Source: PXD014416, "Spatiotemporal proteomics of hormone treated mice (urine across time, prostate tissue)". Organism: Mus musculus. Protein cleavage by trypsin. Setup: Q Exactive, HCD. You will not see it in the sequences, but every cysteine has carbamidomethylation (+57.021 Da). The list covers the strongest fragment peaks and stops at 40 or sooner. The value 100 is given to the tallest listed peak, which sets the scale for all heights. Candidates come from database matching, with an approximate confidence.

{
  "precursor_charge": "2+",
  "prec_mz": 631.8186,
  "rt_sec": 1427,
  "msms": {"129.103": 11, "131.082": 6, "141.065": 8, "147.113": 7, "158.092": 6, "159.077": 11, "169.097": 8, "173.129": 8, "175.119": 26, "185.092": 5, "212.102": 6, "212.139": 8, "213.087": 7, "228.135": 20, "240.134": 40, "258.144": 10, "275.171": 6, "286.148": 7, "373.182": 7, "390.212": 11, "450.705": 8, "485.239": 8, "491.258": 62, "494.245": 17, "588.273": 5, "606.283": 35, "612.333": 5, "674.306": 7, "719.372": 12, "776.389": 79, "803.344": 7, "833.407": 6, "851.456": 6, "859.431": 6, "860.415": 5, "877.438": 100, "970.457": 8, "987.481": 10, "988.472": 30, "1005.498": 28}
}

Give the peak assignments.
- 877.438: y8
- 776.389: y7
- 491.258: y4
- 240.134: b3-H2O
- 606.283: y5
- 988.472: y9-NH3
- 1005.498: y9
- 175.119: y1
- 228.135: int. VQ
- 494.245: y9-H2O^2
- 719.372: y6
- 390.212: y3
- 159.077: b2
- 987.481: y9-H2O
- 258.144: b3
- 141.065: b2-H2O
- 286.148: y2-NH3
- 373.182: y3-NH3
- 131.082: a2
- 859.431: y8-H2O
- 158.092: y1-NH3
- 588.273: y5-H2O
- 860.415: y8-NH3

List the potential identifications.
GTVQTGLDTSQR 99%

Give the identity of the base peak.
The signal at m/z 877.438 is annotated y8: the last 8 residues (TGLDTSQR), charge 1+.

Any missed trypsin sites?
Missed cleavages: none.

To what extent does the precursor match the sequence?
Computed m/z 631.8204, giving -2.8 ppm error.

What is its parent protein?
Perilipin-4 (Plin4, O88492), residues 774 to 785.